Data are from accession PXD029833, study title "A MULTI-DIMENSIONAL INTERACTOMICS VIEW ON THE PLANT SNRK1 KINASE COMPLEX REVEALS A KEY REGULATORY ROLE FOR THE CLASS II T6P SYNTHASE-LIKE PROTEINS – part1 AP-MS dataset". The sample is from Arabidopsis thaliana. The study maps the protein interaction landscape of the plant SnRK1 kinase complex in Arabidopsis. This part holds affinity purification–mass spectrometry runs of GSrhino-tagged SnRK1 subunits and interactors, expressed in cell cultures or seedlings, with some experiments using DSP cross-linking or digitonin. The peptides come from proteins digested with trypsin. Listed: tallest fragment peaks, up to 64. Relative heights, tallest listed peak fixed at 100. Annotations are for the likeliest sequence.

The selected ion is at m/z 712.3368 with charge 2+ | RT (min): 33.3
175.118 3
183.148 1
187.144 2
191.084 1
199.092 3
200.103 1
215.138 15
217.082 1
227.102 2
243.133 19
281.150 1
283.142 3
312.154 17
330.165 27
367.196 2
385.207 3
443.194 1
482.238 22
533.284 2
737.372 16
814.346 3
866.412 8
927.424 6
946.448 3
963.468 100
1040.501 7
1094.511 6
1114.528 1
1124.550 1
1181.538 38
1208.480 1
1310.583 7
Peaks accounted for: y1 +R 175.118; y4 +NML 533.284; y6 +GF 737.372; y7 +E 866.412; y8 +P 963.468; y8^2 482.238; y9 +M 1094.511; y10 +S 1181.538; y11 +E 1310.583; b2 +IE 243.133; b3 +S 330.165; y8-NH3 946.448; b3-H2O 312.154; b4-H2O 443.194; a2 215.138; int. ES 217.082; int. PE 227.102
Proposed peptides:
  IESMPEGFNMLR	near certain
Mass error: -3.2 ppm
Share of listed intensity explained: 89%
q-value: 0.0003
Precursor neutral mass: 1422.659 Da
Peptide ends: one end was not made by the enzyme